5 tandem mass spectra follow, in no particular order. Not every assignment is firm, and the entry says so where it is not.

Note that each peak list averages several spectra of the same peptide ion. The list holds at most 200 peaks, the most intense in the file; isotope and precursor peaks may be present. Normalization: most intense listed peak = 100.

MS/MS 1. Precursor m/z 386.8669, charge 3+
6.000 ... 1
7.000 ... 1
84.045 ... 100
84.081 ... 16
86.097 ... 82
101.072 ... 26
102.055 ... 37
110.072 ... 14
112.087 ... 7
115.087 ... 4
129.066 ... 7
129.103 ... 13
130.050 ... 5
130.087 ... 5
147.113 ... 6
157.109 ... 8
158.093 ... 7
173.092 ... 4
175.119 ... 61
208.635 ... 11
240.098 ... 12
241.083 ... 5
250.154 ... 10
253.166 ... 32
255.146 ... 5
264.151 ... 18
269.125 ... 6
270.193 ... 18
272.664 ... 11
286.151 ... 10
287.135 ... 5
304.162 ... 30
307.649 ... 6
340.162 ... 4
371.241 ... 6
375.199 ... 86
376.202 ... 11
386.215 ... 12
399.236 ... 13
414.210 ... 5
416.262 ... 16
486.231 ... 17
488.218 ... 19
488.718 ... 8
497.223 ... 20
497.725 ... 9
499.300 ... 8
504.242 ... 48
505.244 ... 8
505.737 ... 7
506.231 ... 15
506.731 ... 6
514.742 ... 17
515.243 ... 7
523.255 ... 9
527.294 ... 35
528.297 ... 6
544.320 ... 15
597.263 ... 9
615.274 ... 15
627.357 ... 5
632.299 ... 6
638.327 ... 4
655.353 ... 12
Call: LREQQEAER
Posterior probability: 0.99
Other contenders: none
Theoretical neutral mass: 1157.5789 Da | Residues the ladder does not order: none
Peak identities: 84.045 is imm(E-H2O); 86.097 is imm(L/I); 101.072 is imm(Q); 102.055 is imm(E); 112.087 is imm(R-NH3); 157.109 is y1-H2O+; 158.093 is y1-NH3+; 175.119 is y1+; 253.166 is b2-NH3+; 255.146 is b4-H2O++; 264.151 is b4++; 270.193 is b2+; 286.151 is y2-H2O+; 287.135 is y2-NH3+; 304.162 is y2+; 307.649 is y5-H2O++; 371.241 is a3+; 375.199 is y3+; 376.202 is y3+ iso1; 399.236 is b3+; 414.210 is internal REQ; 486.231 is y4-H2O+; 499.300 is a4+; 504.242 is y4+; 505.244 is y4+ iso1; 514.742 is y8-NH3++; 515.243 is y8-NH3++ iso1; 523.255 is y8++; 527.294 is b4+; 528.297 is b4+ iso1; 615.274 is y5-NH3+; 627.357 is a5+; 632.299 is y5+; 638.327 is b5-NH3+; 655.353 is b5+

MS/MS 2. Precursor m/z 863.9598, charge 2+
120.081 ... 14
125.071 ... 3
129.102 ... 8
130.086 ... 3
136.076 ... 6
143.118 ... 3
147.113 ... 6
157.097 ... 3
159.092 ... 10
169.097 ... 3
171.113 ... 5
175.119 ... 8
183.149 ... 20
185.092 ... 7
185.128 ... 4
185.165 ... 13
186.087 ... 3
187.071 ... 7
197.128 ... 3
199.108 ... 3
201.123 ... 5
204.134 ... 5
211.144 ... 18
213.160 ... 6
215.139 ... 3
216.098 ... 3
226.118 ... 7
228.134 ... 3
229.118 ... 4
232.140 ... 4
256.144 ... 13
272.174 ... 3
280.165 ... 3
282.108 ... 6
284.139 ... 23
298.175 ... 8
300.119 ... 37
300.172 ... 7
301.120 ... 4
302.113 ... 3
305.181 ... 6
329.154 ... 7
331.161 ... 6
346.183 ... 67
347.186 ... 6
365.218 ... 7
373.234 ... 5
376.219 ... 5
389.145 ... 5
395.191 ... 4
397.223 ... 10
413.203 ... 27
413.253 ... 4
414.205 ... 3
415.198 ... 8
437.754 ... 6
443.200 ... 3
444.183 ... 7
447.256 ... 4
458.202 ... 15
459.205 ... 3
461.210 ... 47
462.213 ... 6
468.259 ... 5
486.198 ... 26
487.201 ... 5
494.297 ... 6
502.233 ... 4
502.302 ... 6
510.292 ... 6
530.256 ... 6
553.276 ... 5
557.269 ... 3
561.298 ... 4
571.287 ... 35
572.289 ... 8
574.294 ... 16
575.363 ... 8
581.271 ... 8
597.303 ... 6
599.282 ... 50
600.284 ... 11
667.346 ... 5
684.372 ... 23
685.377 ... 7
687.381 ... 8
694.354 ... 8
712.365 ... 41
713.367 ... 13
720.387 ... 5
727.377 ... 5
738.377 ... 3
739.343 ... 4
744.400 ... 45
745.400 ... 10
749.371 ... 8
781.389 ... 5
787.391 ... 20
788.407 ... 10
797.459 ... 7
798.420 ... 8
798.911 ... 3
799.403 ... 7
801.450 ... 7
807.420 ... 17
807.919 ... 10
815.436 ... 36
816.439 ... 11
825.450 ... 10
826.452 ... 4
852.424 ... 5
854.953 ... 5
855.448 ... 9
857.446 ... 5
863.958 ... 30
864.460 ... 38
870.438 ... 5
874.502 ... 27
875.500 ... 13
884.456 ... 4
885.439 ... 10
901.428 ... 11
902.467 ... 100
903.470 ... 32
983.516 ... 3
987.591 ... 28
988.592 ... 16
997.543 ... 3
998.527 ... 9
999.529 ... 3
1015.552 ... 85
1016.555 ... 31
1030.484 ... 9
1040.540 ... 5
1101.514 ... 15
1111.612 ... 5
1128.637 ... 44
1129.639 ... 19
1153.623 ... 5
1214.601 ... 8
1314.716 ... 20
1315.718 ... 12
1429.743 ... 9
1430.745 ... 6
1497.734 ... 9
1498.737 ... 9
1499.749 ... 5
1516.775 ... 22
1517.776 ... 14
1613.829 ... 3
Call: LPSDWLLSAGLIN(deam)GRN
Posterior probability: 0.99
Other contenders: none
Theoretical neutral mass: 1725.9050 Da | Residues the ladder does not order: G14-N16
Peak identities: 143.118 is internal GL-CO; 157.097 is internal PS-CO; 159.092 is imm(W); 171.113 is internal GL; 183.149 is a2+; 185.092 is internal PS; 201.123 is internal LS; 211.144 is b2+; 216.098 is internal SAG; 229.118 is internal IN(deam); 272.174 is internal WL-CO; 280.165 is b3-H2O+; 282.108 is internal PSD-H2O; 298.175 is b3+; 300.119 is internal PSD; 300.172 is internal WL; 301.120 is internal PSD iso1; 302.113 is internal DW; 329.154 is y3-NH3+; 346.183 is y3+; 347.186 is y3+ iso1; 389.145 is internal SDW; 395.191 is b4-H2O+; 413.203 is b4+; 413.253 is internal WLL; 414.205 is b4+ iso1; 415.198 is internal DWL; 443.200 is y4-H2O+; 444.183 is y4-NH3+; 461.210 is y4+; 462.213 is y4+ iso1; 486.198 is internal PSDW; 487.201 is internal PSDW iso1; 502.233 is internal SDWL; 557.269 is y5-NH3+; 571.287 is a5+; 572.289 is a5+ iso1; 574.294 is y5+; 581.271 is b5-H2O+; 599.282 is b5+; 600.284 is b5+ iso1; 684.372 is a6+; 685.377 is a6+ iso1; 687.381 is y6+; 694.354 is b6-H2O+; 712.365 is b6+; 713.367 is b6+ iso1; 727.377 is y7-NH3+; 744.400 is y7+; 745.400 is y7+ iso1; 797.459 is a7+; 798.911 is y15-NH3++; 807.420 is y15++; 807.919 is y15++ iso1; 815.436 is y8+; 816.439 is y8+ iso1; 825.450 is b7+; 826.452 is b7+ iso1; 854.953 is p-H2O++; 855.448 is p-NH3++; 863.958 is p++; 864.460 is p++ iso1; 884.456 is y9-H2O+; 885.439 is y9-NH3+; 902.467 is y9+; 903.470 is y9+ iso1; 983.516 is b9+; 997.543 is y10-H2O+; 998.527 is y10-NH3+; 999.529 is y10-NH3+ iso1; 1015.552 is y10+; 1016.555 is y10+ iso1; 1040.540 is b10+; 1111.612 is y11-NH3+; 1128.637 is y11+; 1129.639 is y11+ iso1; 1153.623 is b11+; 1314.716 is y12+; 1315.718 is y12+ iso1; 1429.743 is y13+; 1430.745 is y13+ iso1; 1516.775 is y14+; 1517.776 is y14+ iso1; 1613.829 is y15+

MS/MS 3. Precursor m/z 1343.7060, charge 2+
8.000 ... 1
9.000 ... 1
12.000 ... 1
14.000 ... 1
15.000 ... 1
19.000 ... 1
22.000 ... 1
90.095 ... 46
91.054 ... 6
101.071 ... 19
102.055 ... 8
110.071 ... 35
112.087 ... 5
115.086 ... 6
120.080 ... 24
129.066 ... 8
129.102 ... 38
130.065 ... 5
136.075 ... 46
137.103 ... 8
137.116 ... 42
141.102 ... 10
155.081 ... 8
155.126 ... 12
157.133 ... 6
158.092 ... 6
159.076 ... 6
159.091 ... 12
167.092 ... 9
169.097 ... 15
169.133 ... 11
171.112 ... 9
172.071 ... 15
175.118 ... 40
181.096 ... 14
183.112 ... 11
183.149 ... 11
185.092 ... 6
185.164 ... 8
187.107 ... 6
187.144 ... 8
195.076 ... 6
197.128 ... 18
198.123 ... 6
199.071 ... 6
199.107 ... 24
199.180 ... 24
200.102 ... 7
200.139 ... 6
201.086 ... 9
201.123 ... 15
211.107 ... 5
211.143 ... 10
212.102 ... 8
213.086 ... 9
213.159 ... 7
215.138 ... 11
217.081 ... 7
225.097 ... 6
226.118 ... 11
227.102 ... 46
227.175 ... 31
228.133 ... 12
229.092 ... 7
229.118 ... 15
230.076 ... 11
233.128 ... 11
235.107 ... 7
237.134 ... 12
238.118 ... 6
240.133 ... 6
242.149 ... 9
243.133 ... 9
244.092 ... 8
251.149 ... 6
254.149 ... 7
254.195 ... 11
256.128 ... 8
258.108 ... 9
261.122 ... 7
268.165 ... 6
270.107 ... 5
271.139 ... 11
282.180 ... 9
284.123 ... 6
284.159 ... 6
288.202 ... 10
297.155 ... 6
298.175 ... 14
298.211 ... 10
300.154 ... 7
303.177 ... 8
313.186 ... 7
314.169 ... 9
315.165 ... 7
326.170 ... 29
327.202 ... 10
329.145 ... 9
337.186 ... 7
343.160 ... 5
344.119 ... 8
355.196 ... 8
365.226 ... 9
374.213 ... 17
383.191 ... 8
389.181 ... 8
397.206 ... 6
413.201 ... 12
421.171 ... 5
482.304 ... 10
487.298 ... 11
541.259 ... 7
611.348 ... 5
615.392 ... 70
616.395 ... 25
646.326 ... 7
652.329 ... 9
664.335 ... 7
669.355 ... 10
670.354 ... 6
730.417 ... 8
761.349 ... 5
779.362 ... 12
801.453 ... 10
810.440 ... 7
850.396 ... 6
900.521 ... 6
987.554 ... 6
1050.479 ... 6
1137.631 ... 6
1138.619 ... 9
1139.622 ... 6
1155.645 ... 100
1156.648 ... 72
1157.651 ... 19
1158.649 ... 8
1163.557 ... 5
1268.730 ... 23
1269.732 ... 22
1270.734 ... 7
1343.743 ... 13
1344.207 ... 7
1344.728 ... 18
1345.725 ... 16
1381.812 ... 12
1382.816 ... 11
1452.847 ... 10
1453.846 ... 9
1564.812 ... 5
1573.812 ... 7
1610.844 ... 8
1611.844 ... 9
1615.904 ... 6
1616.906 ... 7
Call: LLVDNNSEGEYAIIPASVADKIAQR
Posterior probability: 0.99
Other contenders: none
Theoretical neutral mass: 2685.3974 Da | Residues the ladder does not order: V3-N6, S7-E10, P15-A16
Peak identities: 101.071 is imm(Q); 102.055 is imm(E); 112.087 is imm(R-NH3); 136.075 is imm(Y); 158.092 is y1-NH3+; 175.118 is y1+; 199.180 is a2+; 227.175 is b2+; 238.118 is internal PAS-H2O; 256.128 is internal PAS; 282.180 is internal IPA; 298.211 is internal AII; 303.177 is y2+; 313.186 is internal IAQ; 315.165 is internal ADK; 329.145 is internal VDN; 344.119 is internal DNN; 355.196 is internal PASV; 374.213 is y3+; 421.171 is internal GEYA; 487.298 is y4+; 541.259 is internal PASVAD; 615.392 is y5+; 616.395 is y5+ iso1; 652.329 is b6-NH3+; 669.355 is b6+; 670.354 is b6+ iso1; 730.417 is y6+; 801.453 is y7+; 900.521 is y8+; 987.554 is y9+; 1137.631 is y11-H2O+; 1138.619 is y11-NH3+; 1139.622 is y11-NH3+ iso1; 1155.645 is y11+; 1156.648 is y11+ iso1; 1157.651 is y11+ iso2; 1158.649 is y11+ iso3; 1268.730 is y12+; 1269.732 is y12+ iso1; 1270.734 is y12+ iso2; 1381.812 is y13+; 1382.816 is y13+ iso1; 1452.847 is y14+; 1453.846 is y14+ iso1; 1615.904 is y15+; 1616.906 is y15+ iso1

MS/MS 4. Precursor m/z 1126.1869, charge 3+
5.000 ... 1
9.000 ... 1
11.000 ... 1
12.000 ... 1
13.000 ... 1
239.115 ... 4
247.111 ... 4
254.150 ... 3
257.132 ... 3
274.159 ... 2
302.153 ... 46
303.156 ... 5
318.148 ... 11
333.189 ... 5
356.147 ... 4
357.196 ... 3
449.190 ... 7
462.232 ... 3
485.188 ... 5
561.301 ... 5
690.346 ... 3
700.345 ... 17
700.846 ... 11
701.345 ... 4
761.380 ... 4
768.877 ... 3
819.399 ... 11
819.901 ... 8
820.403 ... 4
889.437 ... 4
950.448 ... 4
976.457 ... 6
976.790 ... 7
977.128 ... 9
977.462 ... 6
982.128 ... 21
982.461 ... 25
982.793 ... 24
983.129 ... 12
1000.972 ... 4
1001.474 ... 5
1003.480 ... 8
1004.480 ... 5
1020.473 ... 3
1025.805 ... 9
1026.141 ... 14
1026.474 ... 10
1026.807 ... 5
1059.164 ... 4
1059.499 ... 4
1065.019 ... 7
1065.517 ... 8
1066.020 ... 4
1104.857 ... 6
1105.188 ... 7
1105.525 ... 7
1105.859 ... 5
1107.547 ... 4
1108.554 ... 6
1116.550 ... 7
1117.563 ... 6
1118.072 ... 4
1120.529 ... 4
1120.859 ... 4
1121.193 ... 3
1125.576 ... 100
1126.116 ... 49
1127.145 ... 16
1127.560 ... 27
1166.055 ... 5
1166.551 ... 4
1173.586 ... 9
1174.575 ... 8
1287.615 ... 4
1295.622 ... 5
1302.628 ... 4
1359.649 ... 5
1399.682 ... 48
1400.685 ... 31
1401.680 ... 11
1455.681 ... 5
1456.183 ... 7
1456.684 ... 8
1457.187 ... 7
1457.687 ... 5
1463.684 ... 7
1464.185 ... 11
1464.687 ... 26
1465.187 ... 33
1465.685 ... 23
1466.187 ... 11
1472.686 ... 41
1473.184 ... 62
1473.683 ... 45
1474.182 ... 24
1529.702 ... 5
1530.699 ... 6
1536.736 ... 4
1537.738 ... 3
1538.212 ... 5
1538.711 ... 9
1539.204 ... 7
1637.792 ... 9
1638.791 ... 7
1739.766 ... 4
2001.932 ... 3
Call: MAVM(ox)PEEELW(ox)KTFDTHPEGLNQAEVESAR
Posterior probability: 0.85
Other contenders: M(ox)AVMPEEELW(ox)KTFDTHPEGLNQAEVESAR (0.15)
The fragments leave the site open.
Theoretical neutral mass: 3375.5388 Da | Residues the ladder does not order: M1-V3, P5-L9, F13-D14, G19-L20, S27-R29
Peak identities for the first candidate: 239.115 is internal TH; 247.111 is internal VM(ox); 274.159 is a3+; 302.153 is b3+; 303.156 is b3+ iso1; 318.148 is internal AVM(ox); 333.189 is y3+; 356.147 is internal PEE; 449.190 is b4+; 462.232 is y4+; 485.188 is internal PEEE; 561.301 is y5+; 690.346 is y6+; 700.345 is y13++; 700.846 is y13++ iso1; 701.345 is y13++ iso2; 761.380 is y7+; 768.877 is y14++; 819.399 is y15++; 819.901 is y15++ iso1; 820.403 is y15++ iso2; 889.437 is y8+; 950.448 is y17++; 982.461 is b9-CH4SO+; 1000.972 is y18++; 1001.474 is y18++ iso1; 1003.480 is y9+; 1004.480 is y9+ iso1; 1025.805 is y26+++; 1026.141 is y26+++ iso1; 1026.474 is y26+++ iso2; 1026.807 is y26+++ iso3; 1065.019 is y19++; 1065.517 is y19++ iso1; 1066.020 is y19++ iso2; 1104.857 is p-CH4SO+++; 1105.188 is p-CH4SO+++ iso1; 1105.525 is p-CH4SO+++ iso2; 1105.859 is p-CH4SO+++ iso3; 1166.055 is y20++; 1166.551 is y20++ iso1; 1173.586 is y11+; 1174.575 is y11+ iso1; 1302.628 is y12+; 1399.682 is y13+; 1400.685 is y13+ iso1; 1401.680 is y13+ iso2; 1455.681 is y25-H2O++; 1456.183 is y25-H2O++ iso1; 1456.684 is y25-H2O++ iso2; 1457.187 is y25-H2O++ iso3; 1464.687 is y25++; 1465.187 is y25++ iso1; 1465.685 is y25++ iso2; 1466.187 is y25++ iso3; 1529.702 is y26-NH3++; 1536.736 is y14+; 1537.738 is y14+ iso1; 1538.212 is y26++; 1538.711 is y26++ iso1; 1539.204 is y26++ iso2; 1637.792 is y15+; 1638.791 is y15+ iso1; 1739.766 is b14+

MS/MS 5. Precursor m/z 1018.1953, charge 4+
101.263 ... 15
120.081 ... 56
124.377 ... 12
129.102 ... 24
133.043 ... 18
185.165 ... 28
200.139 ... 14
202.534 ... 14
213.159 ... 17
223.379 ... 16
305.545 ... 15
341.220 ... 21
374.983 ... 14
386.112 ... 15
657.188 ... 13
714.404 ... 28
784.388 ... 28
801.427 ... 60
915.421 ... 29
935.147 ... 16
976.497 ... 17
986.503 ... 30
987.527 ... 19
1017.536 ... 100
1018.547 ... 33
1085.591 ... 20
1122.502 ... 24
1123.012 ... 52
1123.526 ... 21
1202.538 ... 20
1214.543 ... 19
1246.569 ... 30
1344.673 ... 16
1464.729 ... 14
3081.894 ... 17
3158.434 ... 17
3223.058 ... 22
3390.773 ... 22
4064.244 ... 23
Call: LVQEAGADMIEC(cam)N(deam)FSC(cam)PQMTSHAM(ox)GSDVGQSPELVEK
Posterior probability: 0.45
Other contenders: LVQEAGADMIEC(cam)N(deam)FSC(cam)PQM(ox)TSHAMGSDVGQSPELVEK (0.45)
The fragments leave the site open.
Peak identities for the first candidate: 120.081 is imm(F); 129.102 is y1-H2O+; 133.043 is imm(C(cam)); 185.165 is a2+; 213.159 is b2+; 341.220 is b3+; 714.404 is y6+; 784.388 is b8+; 801.427 is y7+; 915.421 is b9+; 986.503 is y9+; 1085.591 is y10+; 1122.502 is y21++; 1123.012 is y21++ iso1; 1123.526 is y21++ iso2; 1202.538 is y22++; 1344.673 is y13+

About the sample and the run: organism=Escherichia coli. Fragmentation used: HCD.